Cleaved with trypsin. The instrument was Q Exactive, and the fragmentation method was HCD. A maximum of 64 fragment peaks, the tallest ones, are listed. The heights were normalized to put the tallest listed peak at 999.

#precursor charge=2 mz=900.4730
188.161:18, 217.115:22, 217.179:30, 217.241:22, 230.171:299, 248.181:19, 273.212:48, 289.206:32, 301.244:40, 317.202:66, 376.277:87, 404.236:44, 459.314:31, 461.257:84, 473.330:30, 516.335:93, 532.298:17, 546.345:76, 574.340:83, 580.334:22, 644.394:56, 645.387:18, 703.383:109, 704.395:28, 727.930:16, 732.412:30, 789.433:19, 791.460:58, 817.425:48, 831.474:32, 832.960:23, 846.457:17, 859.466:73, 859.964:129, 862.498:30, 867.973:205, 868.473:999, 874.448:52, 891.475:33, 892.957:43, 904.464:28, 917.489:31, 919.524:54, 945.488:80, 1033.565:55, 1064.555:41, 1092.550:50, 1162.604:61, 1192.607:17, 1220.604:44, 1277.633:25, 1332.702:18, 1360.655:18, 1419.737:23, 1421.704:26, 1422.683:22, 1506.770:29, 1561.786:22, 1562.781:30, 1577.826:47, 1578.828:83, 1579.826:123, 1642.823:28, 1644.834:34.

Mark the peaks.
376.277 is y1 | 580.334 is y3 | 317.202 is b1 | 404.236 is b2 | 461.257 is b3 | 574.340 is b4 | 703.383 is b5 | 817.425 is b6 | 874.448 is b7 | 945.488 is b8 | 1092.550 is b9 | 1220.604 is b10 | 1277.633 is b11 | 459.314 is y2-CH4SO | 516.335 is y3-CH4SO | 644.394 is y4-CH4SO | 791.460 is y5-CH4SO | 862.498 is y6-CH4SO | 919.524 is y7-CH4SO | 1033.565 is y8-CH4SO | 1162.604 is y9-CH4SO | 1419.737 is y12-CH4SO | 289.206 is a1 | 546.345 is a4 | 789.433 is a6 | 846.457 is a7 | 917.489 is a8 | 1064.555 is a9 | 868.473 is precursor-CH4SO^2 | 891.475 is precursor-H2O^2 | 230.171 is intact tag

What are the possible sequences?
[TMT6plex]-SSGIENGAFQGM[Oxidation]K[TMT6plex], probability 0.99